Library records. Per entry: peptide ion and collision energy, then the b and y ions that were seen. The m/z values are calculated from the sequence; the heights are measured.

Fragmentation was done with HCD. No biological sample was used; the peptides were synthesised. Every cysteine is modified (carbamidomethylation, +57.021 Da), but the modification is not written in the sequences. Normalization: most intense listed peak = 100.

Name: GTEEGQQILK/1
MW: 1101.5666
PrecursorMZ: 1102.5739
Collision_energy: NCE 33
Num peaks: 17
147.11 14 y1
159.08 7 b2
260.20 29 y2
288.12 17 b3
373.28 30 y3
417.16 57 b4
474.18 20 b5
501.34 74 y4
602.24 70 b6
629.40 19 y5
686.42 66 y6
730.30 100 b7
815.46 41 y7
843.38 78 b8
944.50 20 y8
956.47 20 b9
1045.55 4 y9

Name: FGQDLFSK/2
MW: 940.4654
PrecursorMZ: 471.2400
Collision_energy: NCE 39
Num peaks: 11
147.11 36 y1
205.10 28 b2
234.14 100 y2
333.16 6 b3
381.21 75 y3
448.18 12 b4
494.30 30 y4
561.27 4 b5
609.32 24 y5
737.38 7 y6
794.40 40 y7

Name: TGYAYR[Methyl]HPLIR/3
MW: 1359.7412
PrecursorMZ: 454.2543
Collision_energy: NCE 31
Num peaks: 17
159.08 15 b2
175.12 12 y1
249.67 19 y4 2+
288.20 5 y2
322.14 3 b3
401.29 8 y3
403.26 2 y6 2+
432.21 1 b7 2+
484.79 16 y7 2+
498.34 24 y4
520.31 56 y8 2+
593.82 3 b10 2+
601.84 66 y9 2+
630.35 100 y10 2+
635.40 11 y5
726.36 4 b6
863.42 5 b7

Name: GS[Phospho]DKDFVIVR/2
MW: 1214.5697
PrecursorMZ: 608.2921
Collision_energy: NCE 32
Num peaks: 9
175.12 19 y1
274.19 10 y2
387.27 24 y3
438.77 16 y7 2+
486.34 28 y4
496.28 4 y8 2+
633.41 58 y5
748.44 100 y6
876.53 13 y7